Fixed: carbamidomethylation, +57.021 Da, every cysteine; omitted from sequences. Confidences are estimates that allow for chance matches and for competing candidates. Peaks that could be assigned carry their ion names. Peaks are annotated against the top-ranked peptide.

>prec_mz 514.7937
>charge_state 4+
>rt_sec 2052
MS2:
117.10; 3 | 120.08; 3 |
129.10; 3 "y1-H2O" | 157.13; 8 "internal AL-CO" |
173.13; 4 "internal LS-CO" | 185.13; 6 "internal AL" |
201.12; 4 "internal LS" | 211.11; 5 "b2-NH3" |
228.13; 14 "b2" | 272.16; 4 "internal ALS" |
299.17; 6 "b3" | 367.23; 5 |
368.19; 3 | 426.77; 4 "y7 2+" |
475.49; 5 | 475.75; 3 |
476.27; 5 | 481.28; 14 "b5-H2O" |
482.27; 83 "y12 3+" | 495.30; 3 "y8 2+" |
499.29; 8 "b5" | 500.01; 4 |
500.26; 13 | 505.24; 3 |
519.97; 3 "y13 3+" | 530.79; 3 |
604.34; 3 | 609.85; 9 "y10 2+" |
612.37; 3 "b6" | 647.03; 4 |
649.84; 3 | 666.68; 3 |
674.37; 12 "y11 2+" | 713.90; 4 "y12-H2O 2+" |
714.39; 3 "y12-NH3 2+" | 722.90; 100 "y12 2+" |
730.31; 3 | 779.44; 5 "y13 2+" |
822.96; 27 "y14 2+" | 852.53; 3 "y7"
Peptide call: VQALSLPETQHPERPLLK
Estimated probability: 0.99
Could also be: nothing close
Mods: none; Theoretical neutral mass: 2055.1477 Da; Error: -1.0 ppm; Share of listed intensity explained: 83%; Precursor neutral mass: 2055.146 Da; Order taken from the database: V1-Q2, T9-Q10, P12-K18

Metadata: Experimental condition: run type: standard. Acquired with HCD fragmentation. The peptides are synthetic standards.